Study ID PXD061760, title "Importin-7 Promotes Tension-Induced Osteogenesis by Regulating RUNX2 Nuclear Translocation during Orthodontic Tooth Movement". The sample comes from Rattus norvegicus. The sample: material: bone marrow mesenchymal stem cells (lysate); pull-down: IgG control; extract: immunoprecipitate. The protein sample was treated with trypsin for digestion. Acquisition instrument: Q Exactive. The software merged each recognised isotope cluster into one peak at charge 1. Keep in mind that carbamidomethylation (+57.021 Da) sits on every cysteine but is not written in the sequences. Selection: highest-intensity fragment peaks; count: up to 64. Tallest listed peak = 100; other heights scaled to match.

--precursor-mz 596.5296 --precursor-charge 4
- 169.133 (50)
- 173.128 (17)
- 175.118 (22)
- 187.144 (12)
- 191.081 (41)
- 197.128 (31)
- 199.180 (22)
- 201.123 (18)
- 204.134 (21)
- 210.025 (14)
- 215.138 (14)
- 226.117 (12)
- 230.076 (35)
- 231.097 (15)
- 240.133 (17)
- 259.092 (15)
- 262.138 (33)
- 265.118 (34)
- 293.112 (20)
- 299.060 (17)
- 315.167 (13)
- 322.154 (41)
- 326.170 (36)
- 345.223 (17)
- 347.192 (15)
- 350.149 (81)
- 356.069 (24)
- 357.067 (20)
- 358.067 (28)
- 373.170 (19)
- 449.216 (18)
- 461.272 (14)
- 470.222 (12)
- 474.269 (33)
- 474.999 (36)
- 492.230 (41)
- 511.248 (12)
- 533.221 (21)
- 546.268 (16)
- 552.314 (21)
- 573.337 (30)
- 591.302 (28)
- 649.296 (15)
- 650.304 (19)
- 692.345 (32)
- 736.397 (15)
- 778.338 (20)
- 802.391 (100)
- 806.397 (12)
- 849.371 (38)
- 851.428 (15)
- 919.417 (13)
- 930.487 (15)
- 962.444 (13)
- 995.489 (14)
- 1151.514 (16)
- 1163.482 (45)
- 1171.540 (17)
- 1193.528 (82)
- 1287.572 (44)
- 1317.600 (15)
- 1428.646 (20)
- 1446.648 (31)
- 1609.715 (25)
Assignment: YWVPVEYEEEEKPEDKEGK
Posterior probability: 0.99
PTMs: none; Theoretical neutral mass: 2382.0903 Da; Precursor mass error: -0.4 ppm; Bond coverage: 10 of 18; Protein: Protein flightless-1 homolog (Flii, Q5RKI5); Residues: 940-958; Species: Rattus norvegicus
Annotation:
- 169.133 (50) = none
- 173.128 (17) = none
- 175.118 (22) = none
- 187.144 (12) = none
- 191.081 (41) = none
- 197.128 (31) = none
- 199.180 (22) = none
- 201.123 (18) = none
- 204.134 (21) = y(2)
- 210.025 (14) = none
- 215.138 (14) = none
- 226.117 (12) = none
- 230.076 (35) = none
- 231.097 (15) = none
- 240.133 (17) = none
- 259.092 (15) = none
- 262.138 (33) = none
- 265.118 (34) = none
- 293.112 (20) = none
- 299.060 (17) = none
- 315.167 (13) = y(3)-18
- 322.154 (41) = a(2)
- 326.170 (36) = int. PVE
- 345.223 (17) = none
- 347.192 (15) = none
- 350.149 (81) = b(2)
- 356.069 (24) = none
- 357.067 (20) = none
- 358.067 (28) = none
- 373.170 (19) = int. EDK
- 449.216 (18) = b(3)
- 461.272 (14) = y(4)
- 470.222 (12) = int. KPED
- 474.269 (33) = none
- 474.999 (36) = none
- 492.230 (41) = none
- 511.248 (12) = none
- 533.221 (21) = none
- 546.268 (16) = b(4)
- 552.314 (21) = none
- 573.337 (30) = none
- 591.302 (28) = none
- 649.296 (15) = none
- 650.304 (19) = y(11)-18^2
- 692.345 (32) = none
- 736.397 (15) = none
- 778.338 (20) = none
- 802.391 (100) = y(7)
- 806.397 (12) = none
- 849.371 (38) = none
- 851.428 (15) = none
- 919.417 (13) = y(15)^2
- 930.487 (15) = y(8)
- 962.444 (13) = none
- 995.489 (14) = none
- 1151.514 (16) = none
- 1163.482 (45) = none
- 1171.540 (17) = y(10)-17
- 1193.528 (82) = none
- 1287.572 (44) = none
- 1317.600 (15) = y(11)
- 1428.646 (20) = y(12)-18
- 1446.648 (31) = y(12)
- 1609.715 (25) = y(13)